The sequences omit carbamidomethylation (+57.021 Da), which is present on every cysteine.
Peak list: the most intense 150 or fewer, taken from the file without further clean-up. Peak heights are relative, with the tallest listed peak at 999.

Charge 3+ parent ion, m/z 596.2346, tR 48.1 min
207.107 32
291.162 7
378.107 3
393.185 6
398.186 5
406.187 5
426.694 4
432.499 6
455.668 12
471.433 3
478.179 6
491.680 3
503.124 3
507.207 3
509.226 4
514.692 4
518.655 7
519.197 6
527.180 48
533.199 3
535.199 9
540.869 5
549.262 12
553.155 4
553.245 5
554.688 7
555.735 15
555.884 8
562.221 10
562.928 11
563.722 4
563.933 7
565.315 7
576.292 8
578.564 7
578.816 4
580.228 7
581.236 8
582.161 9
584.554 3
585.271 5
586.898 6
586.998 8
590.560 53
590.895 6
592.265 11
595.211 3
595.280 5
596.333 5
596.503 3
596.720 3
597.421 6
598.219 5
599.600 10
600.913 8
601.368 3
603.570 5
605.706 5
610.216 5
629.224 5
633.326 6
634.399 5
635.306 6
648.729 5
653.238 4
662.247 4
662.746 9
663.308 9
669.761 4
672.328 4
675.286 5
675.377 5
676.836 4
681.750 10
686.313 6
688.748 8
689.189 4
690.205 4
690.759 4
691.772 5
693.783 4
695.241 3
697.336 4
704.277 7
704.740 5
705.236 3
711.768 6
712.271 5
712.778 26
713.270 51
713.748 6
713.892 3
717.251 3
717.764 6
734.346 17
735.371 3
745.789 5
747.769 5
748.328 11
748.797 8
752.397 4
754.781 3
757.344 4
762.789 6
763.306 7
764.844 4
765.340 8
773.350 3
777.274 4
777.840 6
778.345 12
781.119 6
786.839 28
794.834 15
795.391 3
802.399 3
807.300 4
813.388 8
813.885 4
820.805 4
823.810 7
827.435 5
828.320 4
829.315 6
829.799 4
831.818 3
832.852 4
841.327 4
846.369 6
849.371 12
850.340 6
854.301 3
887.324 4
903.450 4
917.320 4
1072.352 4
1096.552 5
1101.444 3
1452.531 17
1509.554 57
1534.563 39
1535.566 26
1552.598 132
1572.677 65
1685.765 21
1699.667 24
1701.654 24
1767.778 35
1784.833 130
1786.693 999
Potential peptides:
#1 SFQSTYWDAAQEGMK plus a calcium ion in place of two protons (+37.947 Da), site not determined | 90%
Fragment ions:
590.560,p-NH3^3
590.895,p-NH3^3 isotope
610.216,y10-NH3^2
663.308,y6
712.778,y12^2
734.346,y7
841.327,y14-H2O^2
850.340,y14^2
887.324,y8
1452.531,b12
1509.554,b13
1552.598,y13
1699.667,y14
1786.693,p

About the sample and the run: Protease used: trypsin.